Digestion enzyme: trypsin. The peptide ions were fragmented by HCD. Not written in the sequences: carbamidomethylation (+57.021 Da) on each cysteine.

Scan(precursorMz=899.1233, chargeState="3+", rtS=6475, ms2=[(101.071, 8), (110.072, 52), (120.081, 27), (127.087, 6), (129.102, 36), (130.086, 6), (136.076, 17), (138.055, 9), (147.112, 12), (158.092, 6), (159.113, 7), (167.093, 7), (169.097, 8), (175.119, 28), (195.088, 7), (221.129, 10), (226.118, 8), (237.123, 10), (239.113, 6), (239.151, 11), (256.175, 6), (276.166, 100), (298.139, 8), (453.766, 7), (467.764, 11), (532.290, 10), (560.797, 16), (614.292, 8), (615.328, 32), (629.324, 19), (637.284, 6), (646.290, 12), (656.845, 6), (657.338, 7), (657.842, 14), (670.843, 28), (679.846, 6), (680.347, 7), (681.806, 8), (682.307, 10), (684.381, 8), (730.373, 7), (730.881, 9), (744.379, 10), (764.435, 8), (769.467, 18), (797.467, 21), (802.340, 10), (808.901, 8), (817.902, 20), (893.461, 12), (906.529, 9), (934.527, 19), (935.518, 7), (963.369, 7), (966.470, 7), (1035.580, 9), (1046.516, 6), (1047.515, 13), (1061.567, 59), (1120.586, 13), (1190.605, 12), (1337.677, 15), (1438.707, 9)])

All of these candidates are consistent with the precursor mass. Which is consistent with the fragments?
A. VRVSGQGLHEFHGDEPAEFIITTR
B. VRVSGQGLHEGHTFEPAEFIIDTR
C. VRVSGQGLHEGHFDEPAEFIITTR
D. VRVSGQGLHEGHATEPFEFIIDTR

B, VRVSGQGLHEGHTFEPAEFIIDTR. A count of matched b and y ions gives 8 for A, 20 for B, 12 for C and 15 for D.

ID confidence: 99%
Marked peaks:
  101.071 immonium Q
  110.072 immonium H
  120.081 b2-NH3^2+
  158.092 y1-NH3
  167.093 int GH-CO
  169.097 int PA
  175.119 y1
  195.088 int GH
  239.113 int HT
  239.151 b2-NH3
  256.175 b2
  276.166 y2
  298.139 int EPA
  467.764 b9^2+
  532.290 b10^2+
  560.797 b11^2+
  629.324 b12^2+
  670.843 b13-H2O^2+
  679.846 b13^2+
  680.347 b13^2+ isotope
  684.381 b7
  744.379 b14-H2O^2+
  764.435 y6
  769.467 a8
  797.467 b8
  808.901 b15-H2O^2+
  817.902 b15^2+
  893.461 y7
  906.529 a9
  934.527 b9
  966.470 b18^2+
  1061.567 y9
  1120.586 b11
  1190.605 y10
  1337.677 y11
  1438.707 y12